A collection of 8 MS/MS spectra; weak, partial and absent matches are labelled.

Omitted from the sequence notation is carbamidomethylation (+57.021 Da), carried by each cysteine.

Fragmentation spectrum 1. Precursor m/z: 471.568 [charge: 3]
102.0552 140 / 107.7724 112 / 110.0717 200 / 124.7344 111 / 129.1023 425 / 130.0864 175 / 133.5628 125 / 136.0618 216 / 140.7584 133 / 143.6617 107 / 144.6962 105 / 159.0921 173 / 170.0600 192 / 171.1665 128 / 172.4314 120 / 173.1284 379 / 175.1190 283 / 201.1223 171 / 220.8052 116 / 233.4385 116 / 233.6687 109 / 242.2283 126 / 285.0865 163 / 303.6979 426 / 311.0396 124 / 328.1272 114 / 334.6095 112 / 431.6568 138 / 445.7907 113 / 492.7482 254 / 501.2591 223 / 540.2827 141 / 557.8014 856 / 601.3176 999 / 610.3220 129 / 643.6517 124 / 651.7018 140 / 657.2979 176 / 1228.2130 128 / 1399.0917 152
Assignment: LSLQES[Phospho]ESKRR, toss-up, 50% or LSLQESES[Phospho]KRR, toss-up, 50%
Localization is not certain.
Explained peaks for the leading candidate:
m/z 102.0552: immonium E
m/z 173.1284: a2
m/z 175.1190: y1
m/z 201.1223: b2
m/z 492.7482: b9-H3PO4++
m/z 501.2591: y8-H3PO4++
m/z 557.8014: y9-H3PO4++
m/z 601.3176: y10-H3PO4++

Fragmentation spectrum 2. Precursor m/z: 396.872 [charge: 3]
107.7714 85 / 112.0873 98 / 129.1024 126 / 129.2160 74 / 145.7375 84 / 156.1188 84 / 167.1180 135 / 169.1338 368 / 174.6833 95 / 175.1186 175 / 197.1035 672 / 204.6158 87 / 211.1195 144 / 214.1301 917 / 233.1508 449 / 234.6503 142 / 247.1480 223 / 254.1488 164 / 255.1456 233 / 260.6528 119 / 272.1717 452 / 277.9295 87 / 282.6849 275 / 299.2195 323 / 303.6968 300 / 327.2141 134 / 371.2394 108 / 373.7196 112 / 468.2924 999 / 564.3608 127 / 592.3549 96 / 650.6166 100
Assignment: unknown

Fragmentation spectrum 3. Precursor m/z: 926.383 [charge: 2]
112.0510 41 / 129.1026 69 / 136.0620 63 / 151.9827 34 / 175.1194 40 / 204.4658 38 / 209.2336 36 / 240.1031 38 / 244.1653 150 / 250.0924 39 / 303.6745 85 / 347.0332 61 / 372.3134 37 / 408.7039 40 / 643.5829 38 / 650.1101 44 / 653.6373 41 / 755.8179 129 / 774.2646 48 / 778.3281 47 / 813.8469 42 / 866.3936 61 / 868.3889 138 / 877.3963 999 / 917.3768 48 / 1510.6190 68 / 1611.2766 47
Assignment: not identified

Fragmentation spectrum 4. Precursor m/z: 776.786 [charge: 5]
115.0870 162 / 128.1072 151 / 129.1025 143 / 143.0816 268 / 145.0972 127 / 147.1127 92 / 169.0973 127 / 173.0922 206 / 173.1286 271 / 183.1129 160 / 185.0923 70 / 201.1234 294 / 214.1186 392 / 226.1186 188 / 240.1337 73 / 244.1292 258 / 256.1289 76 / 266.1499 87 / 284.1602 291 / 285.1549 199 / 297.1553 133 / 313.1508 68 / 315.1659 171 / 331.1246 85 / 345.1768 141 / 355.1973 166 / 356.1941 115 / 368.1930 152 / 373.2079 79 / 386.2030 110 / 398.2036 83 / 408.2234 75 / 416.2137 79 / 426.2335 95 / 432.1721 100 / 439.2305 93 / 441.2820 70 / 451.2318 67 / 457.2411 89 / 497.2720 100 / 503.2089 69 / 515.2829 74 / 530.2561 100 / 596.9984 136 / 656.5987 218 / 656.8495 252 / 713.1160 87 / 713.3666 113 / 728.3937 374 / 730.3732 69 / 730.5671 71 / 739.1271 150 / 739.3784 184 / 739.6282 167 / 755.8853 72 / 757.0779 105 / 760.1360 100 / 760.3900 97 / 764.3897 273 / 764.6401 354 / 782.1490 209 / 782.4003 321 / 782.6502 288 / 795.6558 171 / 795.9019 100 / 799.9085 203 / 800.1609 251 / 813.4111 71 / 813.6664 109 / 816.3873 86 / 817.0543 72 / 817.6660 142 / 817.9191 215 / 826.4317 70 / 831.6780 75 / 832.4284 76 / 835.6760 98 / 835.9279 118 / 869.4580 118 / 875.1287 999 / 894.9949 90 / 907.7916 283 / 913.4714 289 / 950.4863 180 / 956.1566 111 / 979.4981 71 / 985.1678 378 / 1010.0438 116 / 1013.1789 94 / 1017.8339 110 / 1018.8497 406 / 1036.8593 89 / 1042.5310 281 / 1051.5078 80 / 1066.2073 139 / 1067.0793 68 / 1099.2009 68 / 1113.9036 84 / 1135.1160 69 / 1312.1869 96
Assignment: no reliable match

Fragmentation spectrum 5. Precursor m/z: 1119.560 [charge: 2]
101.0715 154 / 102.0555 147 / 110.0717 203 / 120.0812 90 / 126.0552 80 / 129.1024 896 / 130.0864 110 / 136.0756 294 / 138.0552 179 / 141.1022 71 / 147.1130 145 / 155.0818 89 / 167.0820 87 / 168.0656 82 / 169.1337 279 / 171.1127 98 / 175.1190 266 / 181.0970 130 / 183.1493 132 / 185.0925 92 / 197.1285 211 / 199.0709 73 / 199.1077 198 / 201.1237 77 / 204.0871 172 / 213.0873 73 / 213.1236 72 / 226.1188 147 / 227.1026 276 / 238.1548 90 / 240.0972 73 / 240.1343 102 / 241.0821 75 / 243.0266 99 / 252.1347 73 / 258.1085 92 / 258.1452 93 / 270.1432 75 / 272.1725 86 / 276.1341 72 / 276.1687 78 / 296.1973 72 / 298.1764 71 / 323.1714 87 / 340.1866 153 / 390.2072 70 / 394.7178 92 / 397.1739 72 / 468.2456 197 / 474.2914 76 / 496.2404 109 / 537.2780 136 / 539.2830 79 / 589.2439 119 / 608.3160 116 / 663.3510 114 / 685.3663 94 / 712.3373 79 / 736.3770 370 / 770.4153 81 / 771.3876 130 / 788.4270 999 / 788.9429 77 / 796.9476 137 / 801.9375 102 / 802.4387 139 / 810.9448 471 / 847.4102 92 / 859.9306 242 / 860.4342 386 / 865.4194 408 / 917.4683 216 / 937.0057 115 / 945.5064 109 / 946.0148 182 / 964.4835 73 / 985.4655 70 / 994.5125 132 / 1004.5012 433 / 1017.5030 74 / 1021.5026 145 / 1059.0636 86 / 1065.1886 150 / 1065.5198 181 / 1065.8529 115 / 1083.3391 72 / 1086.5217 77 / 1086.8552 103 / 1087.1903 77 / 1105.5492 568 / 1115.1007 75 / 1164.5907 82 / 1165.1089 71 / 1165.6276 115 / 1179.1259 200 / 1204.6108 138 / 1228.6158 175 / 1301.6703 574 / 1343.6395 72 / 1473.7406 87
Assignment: no reliable match

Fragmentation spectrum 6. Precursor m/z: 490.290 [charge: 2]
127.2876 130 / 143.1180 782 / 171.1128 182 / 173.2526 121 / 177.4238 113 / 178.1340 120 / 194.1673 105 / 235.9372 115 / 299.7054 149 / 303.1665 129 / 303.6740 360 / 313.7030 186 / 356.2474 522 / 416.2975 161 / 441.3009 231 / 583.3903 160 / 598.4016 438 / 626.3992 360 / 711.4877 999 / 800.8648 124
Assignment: unidentified

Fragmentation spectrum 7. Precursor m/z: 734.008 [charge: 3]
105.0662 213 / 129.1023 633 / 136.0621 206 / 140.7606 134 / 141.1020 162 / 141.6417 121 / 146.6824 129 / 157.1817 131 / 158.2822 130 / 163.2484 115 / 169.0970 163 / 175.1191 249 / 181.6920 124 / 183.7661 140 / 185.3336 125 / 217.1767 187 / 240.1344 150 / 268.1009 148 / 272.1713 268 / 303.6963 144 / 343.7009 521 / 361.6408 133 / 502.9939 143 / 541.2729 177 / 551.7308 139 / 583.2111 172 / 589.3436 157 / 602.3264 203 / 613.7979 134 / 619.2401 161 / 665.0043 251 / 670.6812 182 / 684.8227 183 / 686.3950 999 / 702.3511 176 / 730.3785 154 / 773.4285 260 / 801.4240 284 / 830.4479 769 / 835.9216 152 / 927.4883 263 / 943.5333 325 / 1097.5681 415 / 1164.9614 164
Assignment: unidentified

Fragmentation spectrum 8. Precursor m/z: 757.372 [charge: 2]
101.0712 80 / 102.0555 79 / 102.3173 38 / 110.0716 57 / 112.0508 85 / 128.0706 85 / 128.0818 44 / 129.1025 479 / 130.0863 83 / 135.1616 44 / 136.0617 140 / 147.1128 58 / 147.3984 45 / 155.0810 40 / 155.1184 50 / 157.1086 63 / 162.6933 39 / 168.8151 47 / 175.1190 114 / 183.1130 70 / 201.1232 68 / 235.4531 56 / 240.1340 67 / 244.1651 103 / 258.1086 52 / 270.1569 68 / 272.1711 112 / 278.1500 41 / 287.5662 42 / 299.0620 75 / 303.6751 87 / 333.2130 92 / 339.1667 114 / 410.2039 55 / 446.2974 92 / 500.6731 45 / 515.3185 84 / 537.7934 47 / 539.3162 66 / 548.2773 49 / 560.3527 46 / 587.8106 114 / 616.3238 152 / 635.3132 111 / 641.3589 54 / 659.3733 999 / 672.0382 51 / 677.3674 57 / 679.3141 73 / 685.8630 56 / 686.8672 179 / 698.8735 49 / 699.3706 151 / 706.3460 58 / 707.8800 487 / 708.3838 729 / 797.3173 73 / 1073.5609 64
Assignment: no peptide assigned

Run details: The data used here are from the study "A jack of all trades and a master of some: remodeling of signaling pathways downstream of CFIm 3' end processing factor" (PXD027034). Biological source: Homo sapiens. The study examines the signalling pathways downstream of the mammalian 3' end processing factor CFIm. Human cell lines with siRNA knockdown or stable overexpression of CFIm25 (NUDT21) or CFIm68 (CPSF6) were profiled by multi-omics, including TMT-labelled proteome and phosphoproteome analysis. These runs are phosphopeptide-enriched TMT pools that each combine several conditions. Run on Q Exactive HF.